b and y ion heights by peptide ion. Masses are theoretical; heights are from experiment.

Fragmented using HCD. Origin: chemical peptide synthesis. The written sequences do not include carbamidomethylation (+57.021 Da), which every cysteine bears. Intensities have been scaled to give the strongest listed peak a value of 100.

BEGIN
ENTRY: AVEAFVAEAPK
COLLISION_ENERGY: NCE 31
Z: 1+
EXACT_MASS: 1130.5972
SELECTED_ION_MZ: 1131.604
 ProductMz          I Annotation
--------------------------------
   147.113          4         y1
   171.113         15         b2
   244.166         39         y2
   300.155         28         b3
   315.203         35         y3
   371.193         61         b4
   444.245         26         y4
   515.282         47         y5
   518.261        100         b5
   614.351         21         y6
   617.329         53         b6
   688.366         45         b7
   761.419         13         y7
   817.409         36         b8
   832.456         10         y8
   888.446         22         b9
   961.499          3         y9
END

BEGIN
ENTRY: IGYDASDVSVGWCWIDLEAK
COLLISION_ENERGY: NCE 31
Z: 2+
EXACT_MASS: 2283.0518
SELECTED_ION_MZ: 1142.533
 ProductMz          I Annotation
--------------------------------
   147.113         11         y1
   171.113         11         b2
   218.150         36         y2
   334.176          7         b3
   347.193         19         y3
   449.203         35         b4
   460.277         37         y4
   520.240          9         b5
   575.304         58         y5
   607.272          6         b6
   722.299         30         b7
   821.368         10         b8
   874.467         28         y7
   908.400          7         b9
   918.435          4    y16(2+)
  1007.468          6        b10
  1034.498         40         y8
  1064.490          4        b11
  1220.577         22         y9
  1277.598        100        y10
  1376.667         29        y11
  1463.699         72        y12
  1562.767         15        y13
  1677.794         11        y14
  1764.826         16        y15
  1835.863          6        y16
  1950.890          4        y17
END

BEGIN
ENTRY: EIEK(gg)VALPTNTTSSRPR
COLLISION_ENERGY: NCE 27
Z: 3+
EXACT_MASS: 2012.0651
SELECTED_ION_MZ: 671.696
 ProductMz          I Annotation
--------------------------------
   243.134          4         b2
   272.172          1         y2
   459.741          1     y8(2+)
   548.306          5     b9(2+)
   558.791         42    y10(2+)
   614.314          4         b4
   615.333         26    y11(2+)
   650.852        100    y12(2+)
   700.386         81    y13(2+)
   713.383          3         b5
   784.420          1         b6
   821.455         24    y14(2+)
   885.977         32    y15(2+)
   897.504          1         b7
  1116.576          1        y10
END

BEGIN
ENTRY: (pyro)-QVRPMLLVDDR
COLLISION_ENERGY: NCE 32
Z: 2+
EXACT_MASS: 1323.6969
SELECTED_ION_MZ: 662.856
 ProductMz          I Annotation
--------------------------------
   175.119         34         y1
   211.108          2         b2
   290.146        100         y2
   367.209         13         b3
   405.173          4         y3
   479.755          6     y8(2+)
   504.241          3         y4
   595.302          1         b5
   617.325          8         y5
   708.386          5         b6
   730.409          5         y6
   821.470          7         b7
   861.450          2         y7
   920.539          6         b8
   958.503         17         y8
  1035.566         76         b9
  1150.593         20        b10
END

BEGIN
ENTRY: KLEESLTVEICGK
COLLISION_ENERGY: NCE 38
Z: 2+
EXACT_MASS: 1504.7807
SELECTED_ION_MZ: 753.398
 ProductMz          I Annotation
--------------------------------
   147.113         26         y1
   204.134         37         y2
   242.186         10         b2
   364.165        100         y3
   371.229         10         b3
   477.249         38         y4
   587.304          3         b5
   606.292         30         y5
   700.388          4         b6
   705.360         15         y6
   801.435          4         b7
   806.408         19         y7
   900.504          8         b8
   919.492          8         y8
  1006.524         10         y9
  1029.546         11         b9
  1135.566          8        y10
  1264.609         11        y11
  1377.693          3        y12
END

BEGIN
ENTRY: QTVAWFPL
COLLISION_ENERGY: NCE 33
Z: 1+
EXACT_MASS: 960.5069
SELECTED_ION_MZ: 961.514
 ProductMz          I Annotation
--------------------------------
   229.155        100         y2
   230.114         20         b2
   329.182         27         b3
   376.223         32         y3
   400.219         48         b4
   586.298         26         b5
   733.367         59         b6
END

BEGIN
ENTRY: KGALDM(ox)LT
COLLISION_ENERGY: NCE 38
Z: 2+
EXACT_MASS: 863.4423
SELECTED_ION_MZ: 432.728
 ProductMz          I Annotation
--------------------------------
   120.066         65         y1
   186.124          3         b2
   233.150          6         y2
   243.140          3     b5(2+)
   257.161         12         b3
   316.657          4     b6(2+)
   370.245         36         b4
   485.272        100         b5
   632.307         26         b6
   745.391          3         b7
END

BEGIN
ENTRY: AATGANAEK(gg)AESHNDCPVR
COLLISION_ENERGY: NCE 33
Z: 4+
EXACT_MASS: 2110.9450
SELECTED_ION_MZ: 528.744
 ProductMz          I Annotation
--------------------------------
   143.081         65         b2
   175.119         27         y1
   371.240         36         y3
   372.188         10         b5
   449.203         24     y7(2+)
   492.719         32     y8(2+)
   531.271         43         y4
   542.914         16    y13(3+)
   557.241         19     y9(2+)
   580.929         12    y14(3+)
   592.759        100    y10(2+)
   604.608         18    y15(3+)
   623.615         21    y16(3+)
   646.298         38         y5
   657.298         31    y17(3+)
   686.310         12         b8
   713.828         71    y11(2+)
   760.341         45         y6
   778.350         44    y12(2+)
   813.868         80    y13(2+)
   870.890         40    y14(2+)
   897.400         16         y7
   906.408         20    y15(2+)
   934.919         11    y16(2+)
   984.432         30         y8
   985.443         17    y17(2+)
  1113.474         18         y9
  1184.511         17        y10
END

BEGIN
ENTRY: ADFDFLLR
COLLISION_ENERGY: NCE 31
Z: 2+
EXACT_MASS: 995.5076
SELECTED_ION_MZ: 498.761
 ProductMz          I Annotation
--------------------------------
   175.119         27         y1
   187.071         35         b2
   288.203         19         y2
   334.140          2         b3
   401.287         27         y3
   405.729          6     y6(2+)
   449.167          6         b4
   548.355         92         y4
   663.382        100         y5
   810.451         84         y6
   925.478         23         y7
END

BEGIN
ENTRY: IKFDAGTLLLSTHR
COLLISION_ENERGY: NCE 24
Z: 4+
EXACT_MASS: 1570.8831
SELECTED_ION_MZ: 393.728
 ProductMz          I Annotation
--------------------------------
   156.593          2     y2(2+)
   175.119          7         y1
   207.116          2     y3(2+)
   242.186          5         b2
   242.813          2     y6(3+)
   250.632         11     y4(2+)
   252.644          3     b4(2+)
   280.508          4     y7(3+)
   288.163          2     b5(2+)
   307.174         27     y5(2+)
   312.178         12         y2
   363.716         33     y6(2+)
   413.226         17         y3
   420.259         17     y7(2+)
   470.782          5     y8(2+)
   486.940          5    y13(3+)
   499.293          7     y9(2+)
   500.258        100         y4
   504.282          6         b4
   575.319          3         b5
   592.325          3    y11(2+)
   613.342         64         y5
   632.340          8         b6
   726.426         19         y6
   733.388         15         b7
   839.510          2         y7
   846.472          8         b8
END

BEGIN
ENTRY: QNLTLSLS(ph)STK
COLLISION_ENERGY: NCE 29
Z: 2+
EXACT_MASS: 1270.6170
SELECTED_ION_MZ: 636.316
 ProductMz          I Annotation
--------------------------------
   147.113         56         y1
   243.109         55         b2
   248.160         17         y2
   356.193         23         b3
   615.275         31         y5
   702.307        100         y6
   815.391         62         y7
   916.439         66         y8
  1029.523         31         y9
  1143.566         13        y10
END

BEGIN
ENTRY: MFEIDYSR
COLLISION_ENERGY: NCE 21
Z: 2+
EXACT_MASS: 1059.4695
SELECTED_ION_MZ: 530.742
 ProductMz          I Annotation
--------------------------------
   262.151          4         y2
   279.116         55         b2
   391.688          2     y6(2+)
   408.159         31         b3
   425.214          8         y3
   465.222         13     y7(2+)
   521.243          6         b4
   540.241         33         y4
   636.270          3         b5
   653.325         41         y5
   782.368        100         y6
   929.436         31         y7
END

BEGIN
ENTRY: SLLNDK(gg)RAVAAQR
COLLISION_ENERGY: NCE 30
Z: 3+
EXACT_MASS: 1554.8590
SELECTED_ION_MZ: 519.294
 ProductMz          I Annotation
--------------------------------
   175.119          3         y1
   201.123         16         b2
   314.207          1         b3
   386.233          1     y7(2+)
   445.252          5         y4
   507.302         21     y8(2+)
   544.320          1         y5
   556.315          1     b9(2+)
   564.815         10     y9(2+)
   615.357          1         y6
   621.837         50    y10(2+)
   678.379        100    y11(2+)
   734.921          1    y12(2+)
END

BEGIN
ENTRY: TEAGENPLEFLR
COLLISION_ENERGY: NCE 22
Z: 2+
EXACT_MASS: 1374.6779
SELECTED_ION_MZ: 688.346
 ProductMz          I Annotation
--------------------------------
   175.119         10         y1
   231.098         64         b2
   288.203         12         y2
   302.135         28         b3
   359.156          7         b4
   387.729          2     y6(2+)
   435.271         28         y3
   444.751          4     y7(2+)
   488.199         20         b5
   564.314         18         y4
   573.301         75    y10(2+)
   602.242         28         b6
   637.822          7    y11(2+)
   677.398          6         y5
   699.294          2         b7
   774.451        100         y6
   812.378          6         b8
   888.494         59         y7
   941.421         10         b9
  1017.536         14         y8
  1074.558         49         y9
  1088.490          4        b10
  1145.595         78        y10
  1201.573          4        b11
END